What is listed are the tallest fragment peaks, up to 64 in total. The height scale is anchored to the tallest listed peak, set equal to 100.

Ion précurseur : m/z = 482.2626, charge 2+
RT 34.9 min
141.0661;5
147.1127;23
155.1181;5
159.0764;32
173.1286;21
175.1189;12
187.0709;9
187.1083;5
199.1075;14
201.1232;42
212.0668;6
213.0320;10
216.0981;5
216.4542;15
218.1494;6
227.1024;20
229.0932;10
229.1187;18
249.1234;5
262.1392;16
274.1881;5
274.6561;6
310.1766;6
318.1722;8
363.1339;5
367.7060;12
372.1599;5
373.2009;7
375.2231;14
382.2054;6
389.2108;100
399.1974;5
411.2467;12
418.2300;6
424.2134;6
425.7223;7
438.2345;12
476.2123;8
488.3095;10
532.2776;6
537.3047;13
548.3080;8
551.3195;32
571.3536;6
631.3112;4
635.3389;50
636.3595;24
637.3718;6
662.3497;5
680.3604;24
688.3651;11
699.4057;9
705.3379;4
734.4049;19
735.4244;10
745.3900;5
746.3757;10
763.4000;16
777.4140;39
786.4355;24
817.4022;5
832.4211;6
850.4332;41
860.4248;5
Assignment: LSQM[+15.9949]ILDK
Estimated confidence: confident
Calculated mass: 962.5107 Da | Explained intensity: 37% | Backbone bonds with an ion: 7 of 7 | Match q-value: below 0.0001 | From protein: 26S proteasome non-ATPase regulatory subunit 11 (PSMD11, Q2KI42) | Precursor neutral mass: 962.511 Da | Residues whose order the peaks leave open: none
Peak annotations:
- y1, 147.1127
- a2, 173.1286
- b2, 201.1232
- y2, 262.1392
- y5²⁺, 318.1722
- int. SQM[+15.9949], 363.1339
- y6-H2O²⁺, 373.2009
- y3, 375.2231
- y6²⁺, 382.2054
- y7²⁺, 425.7223
- b4, 476.2123
- y4, 488.3095
- y5, 635.3389
- y6-CH4SO, 699.4057
- y6-H2O, 745.3900
- y6-NH3, 746.3757
- y6, 763.4000
- y7-CH4SO, 786.4355
- b7, 817.4022
- y7-H2O, 832.4211
- y7, 850.4332
Likely interfering peptide: DAPELGYAK (2+, m/z 482.24): b2 187.0709, y2 218.1494, y4 438.2345, y5 551.3195, y6 680.3604, y7 777.4140

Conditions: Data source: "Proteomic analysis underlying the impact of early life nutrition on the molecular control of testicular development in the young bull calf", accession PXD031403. The biological source of the sample is Bos taurus. Sample details: material: testes parenchyma. Peptides were generated by digestion with trypsin. Acquisition: HCD on Q Exactive.